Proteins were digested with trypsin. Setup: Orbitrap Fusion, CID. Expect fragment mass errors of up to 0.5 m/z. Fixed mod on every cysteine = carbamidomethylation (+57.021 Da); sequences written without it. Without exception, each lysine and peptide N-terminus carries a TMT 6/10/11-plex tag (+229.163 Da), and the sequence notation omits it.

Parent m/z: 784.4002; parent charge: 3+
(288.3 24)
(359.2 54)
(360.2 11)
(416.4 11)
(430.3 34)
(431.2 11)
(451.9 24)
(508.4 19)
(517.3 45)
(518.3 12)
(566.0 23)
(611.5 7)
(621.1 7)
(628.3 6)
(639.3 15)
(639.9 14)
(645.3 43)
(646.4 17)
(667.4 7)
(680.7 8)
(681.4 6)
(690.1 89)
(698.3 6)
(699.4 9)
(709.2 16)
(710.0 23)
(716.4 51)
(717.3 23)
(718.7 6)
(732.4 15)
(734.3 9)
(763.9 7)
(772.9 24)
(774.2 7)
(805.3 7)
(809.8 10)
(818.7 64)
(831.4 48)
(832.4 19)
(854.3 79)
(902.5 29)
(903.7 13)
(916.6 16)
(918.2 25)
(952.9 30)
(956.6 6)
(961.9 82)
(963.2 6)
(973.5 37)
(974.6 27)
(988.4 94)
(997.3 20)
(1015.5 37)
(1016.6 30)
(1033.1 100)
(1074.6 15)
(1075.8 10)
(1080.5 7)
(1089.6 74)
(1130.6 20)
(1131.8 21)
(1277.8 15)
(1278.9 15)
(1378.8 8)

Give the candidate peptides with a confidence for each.
* DSWNVALDFTGEAAQSAALR [0.99]

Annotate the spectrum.
y2 = 288.3, y3 = 359.2, y3+i = 360.2, b5(2+) = 416.4, y4 = 430.3, y4+i = 431.2, b6(2+) = 451.9, b7(2+) = 508.4, y5 = 517.3, y5+i = 518.3, b8(2+) = 566.0, y12(2+) = 611.5, y6-NH3 = 628.3, y6 = 645.3, y6+i = 646.4, b10(2+) = 690.1, y7-H2O = 698.3, y7-NH3 = 699.4, y7 = 716.4, y7+i = 717.3, b4 = 732.4, b13(2+) = 818.7, b5 = 831.4, b5+i = 832.4, b14(2+) = 854.3, b6 = 902.5, b6+i = 903.7, y9 = 916.6, b15(2+) = 918.2, y10-NH3 = 956.6, b16(2+) = 961.9, y10 = 973.5, y10+i = 974.6, b7 = 1015.5, b7+i = 1016.6, y11 = 1074.6, y11+i = 1075.8, b8 = 1130.6, b9 = 1277.8, b9+i = 1278.9, b10 = 1378.8

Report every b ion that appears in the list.
b4, b5, b6, b7, b8, b9, b10, b13, b14, b15 and b16.

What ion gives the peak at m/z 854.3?
m/z: 854.3 | Ion: b14(2+) | Description: the first 14 residues (DSWNVALDFTGEAA), charge 2+